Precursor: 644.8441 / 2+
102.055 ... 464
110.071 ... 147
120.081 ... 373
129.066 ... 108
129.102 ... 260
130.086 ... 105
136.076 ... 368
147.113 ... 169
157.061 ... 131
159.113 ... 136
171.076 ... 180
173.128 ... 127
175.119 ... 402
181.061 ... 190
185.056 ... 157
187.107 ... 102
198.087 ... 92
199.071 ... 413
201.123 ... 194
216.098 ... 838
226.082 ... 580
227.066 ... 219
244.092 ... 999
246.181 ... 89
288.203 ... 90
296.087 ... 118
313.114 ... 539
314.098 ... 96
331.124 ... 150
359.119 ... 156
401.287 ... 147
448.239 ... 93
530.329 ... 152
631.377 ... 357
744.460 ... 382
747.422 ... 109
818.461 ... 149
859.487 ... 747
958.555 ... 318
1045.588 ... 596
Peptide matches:
1. NESVDLTEIIR, probability 99%
Modified residues: none
Monoisotopic mass: 1287.6670 Da
Precursor error: +5.1 ppm
Explained intensity: 66%
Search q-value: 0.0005
Peak assignments:
102.055 ... 464 <E immonium>
110.071 ... 147 <?>
120.081 ... 373 <?>
129.066 ... 108 <?>
129.102 ... 260 <?>
130.086 ... 105 <?>
136.076 ... 368 <?>
147.113 ... 169 <?>
157.061 ... 131 <?>
159.113 ... 136 <internal-SV-CO>
171.076 ... 180 <?>
173.128 ... 127 <?>
175.119 ... 402 <y1>
181.061 ... 190 <?>
185.056 ... 157 <?>
187.107 ... 102 <internal-SV>
198.087 ... 92 <?>
199.071 ... 413 <?>
201.123 ... 194 <?>
216.098 ... 838 <a2>
226.082 ... 580 <b2-H2O>
227.066 ... 219 <b2-NH3>
244.092 ... 999 <b2>
246.181 ... 89 <?>
288.203 ... 90 <y2>
296.087 ... 118 <?>
313.114 ... 539 <b3-H2O>
314.098 ... 96 <b3-NH3>
331.124 ... 150 <b3>
359.119 ... 156 <?>
401.287 ... 147 <y3>
448.239 ... 93 <?>
530.329 ... 152 <y4>
631.377 ... 357 <y5>
744.460 ... 382 <y6>
747.422 ... 109 <?>
818.461 ... 149 <?>
859.487 ... 747 <y7>
958.555 ... 318 <y8>
1045.588 ... 596 <y9>

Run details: The digest was prepared with trypsin. How were the spectra acquired? On Q Exactive, using HCD.